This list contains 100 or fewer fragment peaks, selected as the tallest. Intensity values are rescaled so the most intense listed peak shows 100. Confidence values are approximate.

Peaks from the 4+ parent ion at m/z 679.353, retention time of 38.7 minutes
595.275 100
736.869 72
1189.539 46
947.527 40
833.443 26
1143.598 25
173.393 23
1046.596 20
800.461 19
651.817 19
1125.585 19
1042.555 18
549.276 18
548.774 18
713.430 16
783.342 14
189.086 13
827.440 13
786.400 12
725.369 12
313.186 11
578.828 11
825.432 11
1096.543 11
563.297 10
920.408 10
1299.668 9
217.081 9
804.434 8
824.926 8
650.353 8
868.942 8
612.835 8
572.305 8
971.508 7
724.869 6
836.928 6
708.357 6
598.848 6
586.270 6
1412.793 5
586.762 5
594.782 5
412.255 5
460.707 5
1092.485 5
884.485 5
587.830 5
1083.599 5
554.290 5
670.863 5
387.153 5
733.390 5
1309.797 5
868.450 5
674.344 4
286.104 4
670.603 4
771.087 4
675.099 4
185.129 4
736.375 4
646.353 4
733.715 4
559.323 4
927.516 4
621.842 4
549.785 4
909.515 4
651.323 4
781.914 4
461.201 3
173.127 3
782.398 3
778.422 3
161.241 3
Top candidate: DTSTIRPLSATVGLIPTAHGSGMFQ(deam)R, 0.85
Share of listed intensity explained: 58% | Backbone bonds with an ion: 13 of 25 | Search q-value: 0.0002 | Neutral mass: 2713.383 Da | Residues the ladder does not order: D1-T2, S3-R6, P7-L8, T17-A18, G20-R26
Peak annotations:
- 783.342: y7
- 920.408: y8 +H
- 460.707: y8++
- 1092.485: y10 +TA
- 1189.539: y11 +P
- 595.275: y11++
- 651.817: y12++ +I
- 708.357: y13++ +L
- 736.869: y14++ +G
- 786.400: y15++ +V
- 836.928: y16++ +T
- 833.443: y24+++
- 217.081: b2 +DT
- 674.344: b6
- 884.485: b8 +PL
- 971.508: b9 +S
- 1042.555: b10 +A
- 1143.598: b11 +T
- 572.305: b11++
- 621.842: b12++ +V
- 1299.668: b13 +G
- 650.353: b13++
- 1412.793: b14 +L
- 586.270: y11-H2O++
- 586.762: y11-NH3++
- 286.104: b3-H2O
- 387.153: b4-H2O
- 1125.585: b11-H2O
- 563.297: b11-H2O++
- 612.835: b12-H2O++
- 189.086: a2
- 646.353: a6
- 675.099: precursor-NH3++++

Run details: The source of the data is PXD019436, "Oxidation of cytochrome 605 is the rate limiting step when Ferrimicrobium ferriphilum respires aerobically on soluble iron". The sample was taken from Ferrimicrobium acidiphilum DSM 19497. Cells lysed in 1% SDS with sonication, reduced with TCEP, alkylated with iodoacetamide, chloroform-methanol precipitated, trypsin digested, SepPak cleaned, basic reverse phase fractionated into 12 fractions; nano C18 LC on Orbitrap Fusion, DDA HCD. Sample details: run type: fraction series; strain: DSM 19497; material: cells; fraction: basic reverse phase fraction 03. Digestion was done with trypsin. For these measurements the instrument was Orbitrap Fusion and fragmentation was done by HCD.